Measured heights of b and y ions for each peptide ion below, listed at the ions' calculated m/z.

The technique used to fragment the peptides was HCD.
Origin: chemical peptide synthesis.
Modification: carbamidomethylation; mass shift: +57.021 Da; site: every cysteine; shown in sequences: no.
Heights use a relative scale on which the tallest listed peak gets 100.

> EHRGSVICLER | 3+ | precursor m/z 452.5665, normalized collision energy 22
[
175.119 ... 4 "y1"
209.126 ... 2 "y3^2+"
212.109 ... 1 "b3^2+"
267.109 ... 1 "b2"
284.135 ... 2 "b5^2+"
289.142 ... 16 "y4^2+"
304.162 ... 9 "y2"
333.670 ... 14 "b6^2+"
345.684 ... 21 "y5^2+"
390.212 ... 22 "b7^2+"
417.246 ... 28 "y3"
470.227 ... 10 "b8^2+"
526.769 ... 1 "b9^2+"
545.295 ... 7 "y9^2+"
567.263 ... 3 "b5"
577.276 ... 100 "y4"
591.290 ... 1 "b10^2+"
613.825 ... 3 "y10^2+"
666.332 ... 26 "b6"
690.360 ... 27 "y5"
779.416 ... 7 "b7"
789.429 ... 1 "y6"
]

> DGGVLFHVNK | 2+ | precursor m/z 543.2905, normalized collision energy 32
[
147.113 ... 12 "y1"
173.056 ... 22 "b2"
230.077 ... 100 "b3"
261.156 ... 27 "y2"
322.679 ... 2 "y5^2+"
329.146 ... 36 "b4"
360.224 ... 21 "y3"
379.221 ... 12 "y6^2+"
428.756 ... 7 "y7^2+"
442.230 ... 6 "b5"
457.266 ... 9 "y8^2+"
470.238 ... 1 "b9^2+"
485.777 ... 10 "y9^2+"
497.283 ... 56 "y4"
589.298 ... 1 "b6"
644.352 ... 51 "y5"
726.357 ... 8 "b7"
757.436 ... 68 "y6"
825.425 ... 5 "b8"
856.504 ... 6 "y7"
913.525 ... 6 "y8"
939.468 ... 3 "b9"
970.547 ... 1 "y9"
]

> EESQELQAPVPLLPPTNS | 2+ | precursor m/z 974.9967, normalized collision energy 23
[
418.193 ... 2 "y4"
515.246 ... 100 "y5"
603.226 ... 3 "b5"
628.330 ... 6 "y6"
716.310 ... 3 "b6"
838.467 ... 22 "y8"
844.368 ... 8 "b7"
915.405 ... 20 "b8"
1034.588 ... 11 "y10"
1105.625 ... 15 "y11"
1111.527 ... 16 "b10"
1233.684 ... 2 "y12"
1321.663 ... 6 "b12"
1434.747 ... 35 "b13"
]

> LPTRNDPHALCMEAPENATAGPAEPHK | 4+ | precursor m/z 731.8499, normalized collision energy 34
[
147.113 ... 5 "y1"
211.144 ... 2 "b2"
284.172 ... 9 "y2"
339.682 ... 9 "y6^2+"
368.193 ... 6 "y7^2+"
381.224 ... 58 "y3"
403.711 ... 2 "y8^2+"
425.880 ... 1 "b11^3+"
454.235 ... 2 "y9^2+"
466.241 ... 8 "b8^2+"
468.293 ... 1 "b4"
501.759 ... 16 "b9^2+"
510.267 ... 4 "y4"
558.301 ... 8 "b10^2+"
581.304 ... 6 "y5"
582.336 ... 2 "b5"
638.317 ... 22 "b11^2+"
659.823 ... 1 "y13^2+"
673.312 ... 3 "b18^3+"
678.357 ... 22 "y6"
695.341 ... 2 "y14^2+"
697.363 ... 100 "b6"
703.837 ... 12 "b12^2+"
735.378 ... 35 "y7"
759.863 ... 2 "y15^2+"
768.358 ... 36 "b13^2+"
794.416 ... 2 "b7"
803.877 ... 44 "b14^2+"
806.416 ... 27 "y8"
852.403 ... 2 "b15^2+"
907.463 ... 17 "y9"
916.925 ... 10 "b16^2+"
931.474 ... 6 "b8"
973.946 ... 4 "b17^2+"
978.500 ... 4 "y10"
1002.512 ... 5 "b9"
1092.543 ... 2 "y11"
1095.507 ... 1 "b20^2+"
1115.596 ... 6 "b10"
1275.626 ... 1 "b11"
1318.639 ... 1 "y13"
1535.709 ... 1 "b13"
1606.746 ... 2 "b14"
]

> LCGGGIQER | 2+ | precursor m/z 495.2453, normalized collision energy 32
[
175.119 ... 7 "y1"
274.122 ... 13 "b2"
304.162 ... 4 "y2"
331.143 ... 1 "b3"
432.220 ... 9 "y3"
438.703 ... 18 "y8^2+"
445.186 ... 2 "b5"
545.304 ... 2 "y4"
602.326 ... 6 "y5"
659.347 ... 16 "y6"
716.369 ... 100 "y7"
876.399 ... 22 "y8"
]

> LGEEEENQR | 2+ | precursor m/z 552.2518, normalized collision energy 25
[
171.113 ... 48 "b2"
175.119 ... 14 "y1"
300.155 ... 45 "b3"
303.178 ... 15 "y2"
338.156 ... 4 "y5^2+"
402.678 ... 5 "y6^2+"
417.220 ... 41 "y3"
429.198 ... 30 "b4"
467.199 ... 33 "y7^2+"
495.710 ... 26 "y8^2+"
546.263 ... 69 "y4"
558.241 ... 14 "b5"
675.306 ... 89 "y5"
687.283 ... 9 "b6"
801.326 ... 3 "b7"
804.348 ... 89 "y6"
929.385 ... 3 "b8"
933.391 ... 33 "y7"
990.412 ... 100 "y8"
]

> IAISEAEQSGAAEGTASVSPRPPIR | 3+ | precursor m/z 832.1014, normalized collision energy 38
[
175.119 ... 61 "y1"
185.128 ... 100 "b2"
288.203 ... 2 "y2"
298.213 ... 11 "b3"
368.235 ... 8 "y6^2+"
385.256 ... 9 "y3"
411.751 ... 8 "y7^2+"
461.285 ... 3 "y8^2+"
482.309 ... 71 "y4"
504.801 ... 5 "y9^2+"
514.287 ... 3 "b5"
540.320 ... 7 "y10^2+"
585.324 ... 3 "b6"
590.844 ... 6 "y11^2+"
619.354 ... 58 "y12^2+"
683.875 ... 17 "y13^2+"
719.394 ... 32 "y14^2+"
735.462 ... 9 "y6"
754.913 ... 15 "y15^2+"
783.423 ... 48 "y16^2+"
822.494 ... 7 "y7"
826.939 ... 70 "y17^2+"
890.969 ... 45 "y18^2+"
921.563 ... 3 "y8"
955.490 ... 35 "y19^2+"
991.008 ... 48 "y20^2+"
1008.595 ... 4 "y9"
1055.524 ... 17 "b22^2+"
1055.530 ... 17 "y21^2+"
1079.632 ... 3 "y10"
1099.046 ... 49 "y22^2+"
1155.588 ... 9 "y23^2+"
1191.106 ... 6 "y24^2+"
1237.701 ... 8 "y12"
1366.744 ... 3 "y13"
1437.781 ... 2 "y14"
]

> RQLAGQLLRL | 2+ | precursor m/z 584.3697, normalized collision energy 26
[
132.102 ... 16 "y1"
285.167 ... 9 "b2"
327.688 ... 6 "b6^2+"
398.251 ... 8 "b3"
469.288 ... 8 "b4"
518.822 ... 100 "b9^2+"
654.368 ... 22 "b6"
767.452 ... 41 "b7"
880.536 ... 25 "b8"
883.572 ... 17 "y8"
1011.631 ... 47 "y9"
]

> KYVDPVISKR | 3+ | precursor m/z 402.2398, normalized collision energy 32
[
175.119 ... 37 "y1"
195.627 ... 1 "y3^2+"
252.169 ... 3 "y4^2+"
253.634 ... 1 "b4^2+"
292.166 ... 2 "b2"
301.703 ... 1 "y5^2+"
302.160 ... 1 "b5^2+"
303.214 ... 6 "y2"
350.229 ... 17 "y6^2+"
390.246 ... 58 "y3"
391.234 ... 17 "b3"
407.743 ... 2 "y7^2+"
457.277 ... 1 "y8^2+"
503.330 ... 100 "y4"
506.261 ... 49 "b4"
538.809 ... 1 "y9^2+"
602.398 ... 15 "y5"
603.314 ... 11 "b5"
699.451 ... 21 "y6"
702.382 ... 8 "b6"
814.478 ... 8 "y7"
815.466 ... 3 "b7"
913.547 ... 1 "y8"
]

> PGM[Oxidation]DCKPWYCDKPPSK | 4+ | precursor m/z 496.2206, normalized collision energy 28
[
147.113 ... 24 "y1"
155.081 ... 13 "b2"
166.102 ... 1 "y3^2+"
186.120 ... 1 "y5^3+"
214.629 ... 21 "y4^2+"
234.145 ... 7 "y2"
278.676 ... 9 "y5^2+"
302.117 ... 10 "b3"
331.198 ... 19 "y3"
336.190 ... 2 "y6^2+"
353.138 ... 29 "b6^2+"
401.665 ... 4 "b7^2+"
416.205 ... 7 "y7^2+"
417.144 ... 66 "b4"
426.538 ... 47 "y10^3+"
428.250 ... 80 "y4"
469.236 ... 9 "y11^3+"
494.704 ... 13 "b8^2+"
497.737 ... 11 "y8^2+"
518.877 ... 2 "b12^3+"
522.579 ... 91 "y12^3+"
551.228 ... 11 "b13^3+"
556.345 ... 10 "y5"
560.922 ... 7 "y13^3+"
576.236 ... 12 "b9^2+"
577.174 ... 18 "b5"
583.579 ... 4 "b14^3+"
590.776 ... 10 "y9^2+"
609.934 ... 10 "y14^3+"
612.590 ... 27 "b15^3+"
628.941 ... 30 "y15^3+"
639.303 ... 100 "y10^2+"
671.372 ... 12 "y6"
705.269 ... 11 "b6"
713.765 ... 18 "b11^2+"
777.812 ... 4 "b12^2+"
783.366 ... 3 "y12^2+"
831.403 ... 10 "y7"
840.879 ... 7 "y13^2+"
988.402 ... 1 "b8"
994.466 ... 8 "y8"
1180.546 ... 1 "y9"
1277.598 ... 1 "y10"
]

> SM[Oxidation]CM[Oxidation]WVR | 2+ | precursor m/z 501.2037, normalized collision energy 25
[
175.119 ... 33 "y1"
235.075 ... 36 "b2"
274.187 ... 14 "y2"
384.170 ... 14 "y5^2+"
395.105 ... 7 "b3"
457.688 ... 26 "y6^2+"
460.267 ... 18 "y3"
542.141 ... 5 "b4"
607.302 ... 16 "y4"
728.220 ... 4 "b5"
767.333 ... 100 "y5"
827.288 ... 6 "b6"
914.368 ... 1 "y6"
]